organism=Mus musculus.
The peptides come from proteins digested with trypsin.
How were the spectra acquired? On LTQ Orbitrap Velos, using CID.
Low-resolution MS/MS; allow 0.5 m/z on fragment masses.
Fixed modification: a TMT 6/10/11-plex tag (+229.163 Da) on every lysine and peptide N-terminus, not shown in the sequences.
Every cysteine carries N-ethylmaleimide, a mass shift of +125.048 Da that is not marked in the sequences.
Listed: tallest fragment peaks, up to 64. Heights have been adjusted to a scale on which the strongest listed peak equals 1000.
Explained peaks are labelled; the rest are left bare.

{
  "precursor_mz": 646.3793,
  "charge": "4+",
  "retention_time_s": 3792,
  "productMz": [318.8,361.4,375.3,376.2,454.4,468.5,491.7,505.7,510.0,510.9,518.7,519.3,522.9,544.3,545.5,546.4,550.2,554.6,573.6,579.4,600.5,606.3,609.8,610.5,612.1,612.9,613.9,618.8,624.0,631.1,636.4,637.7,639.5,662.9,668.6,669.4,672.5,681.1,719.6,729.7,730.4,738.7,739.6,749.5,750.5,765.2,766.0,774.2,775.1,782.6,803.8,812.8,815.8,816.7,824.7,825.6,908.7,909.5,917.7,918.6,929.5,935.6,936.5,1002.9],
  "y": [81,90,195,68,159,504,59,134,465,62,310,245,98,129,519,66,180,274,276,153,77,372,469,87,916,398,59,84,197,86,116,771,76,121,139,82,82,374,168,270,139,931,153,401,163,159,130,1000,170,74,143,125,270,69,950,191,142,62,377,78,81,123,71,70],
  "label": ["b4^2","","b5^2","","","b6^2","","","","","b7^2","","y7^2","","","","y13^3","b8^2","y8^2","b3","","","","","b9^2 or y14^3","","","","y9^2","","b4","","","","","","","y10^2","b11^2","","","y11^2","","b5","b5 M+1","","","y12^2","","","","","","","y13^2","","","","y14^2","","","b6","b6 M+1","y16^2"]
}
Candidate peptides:
1) HLVGLWTADNTTATNLLKR (prob. 99%)
Molecular formula: C110[13C]8H194N30[15N]2O32
Error: +5.2 ppm
Source protein: DnaJ heat shock protein family (Hsp40) member C13 (Dnajc13, D4AFX7)
Precursor neutral mass: 2581.488 Da
Order not fixed by the main ion series: H1-V3, A13-R19